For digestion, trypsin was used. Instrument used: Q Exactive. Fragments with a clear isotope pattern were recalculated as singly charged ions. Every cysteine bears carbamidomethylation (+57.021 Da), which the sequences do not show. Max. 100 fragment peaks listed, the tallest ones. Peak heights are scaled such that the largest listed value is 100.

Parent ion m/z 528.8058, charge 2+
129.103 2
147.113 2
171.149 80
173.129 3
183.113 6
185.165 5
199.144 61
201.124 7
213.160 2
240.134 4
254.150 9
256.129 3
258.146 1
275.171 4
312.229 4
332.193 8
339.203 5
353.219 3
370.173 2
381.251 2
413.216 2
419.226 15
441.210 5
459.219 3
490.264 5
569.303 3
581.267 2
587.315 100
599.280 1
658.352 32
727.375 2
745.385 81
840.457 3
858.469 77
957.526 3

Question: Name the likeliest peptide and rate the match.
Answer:
- VVISAPASGGAK - 99%

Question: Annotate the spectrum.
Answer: 129.103 (y1-H2O); 147.113 (y1); 171.149 (a2); 185.165 (internal VI-CO); 199.144 (b2); 201.124 (y2-NH3); 213.160 (internal VI); 240.134 (internal APA); 256.129 (internal SAP); 258.146 (y3-NH3); 275.171 (y3); 312.229 (b3); 332.193 (y4); 370.173 (internal PASGG); 381.251 (b4-H2O); 419.226 (y5); 441.210 (internal PASGGA); 490.264 (y6); 569.303 (y7-H2O); 587.315 (y7); 658.352 (y8); 727.375 (y9-H2O); 745.385 (y9); 840.457 (y10-H2O); 858.469 (y10)

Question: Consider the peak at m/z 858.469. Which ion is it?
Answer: That's y10 at m/z 858.469, in other words the last 10 residues (ISAPASGGAK), charge 1+.

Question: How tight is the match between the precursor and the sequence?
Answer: From the calculated m/z, 528.8060, an error of -0.4 ppm follows.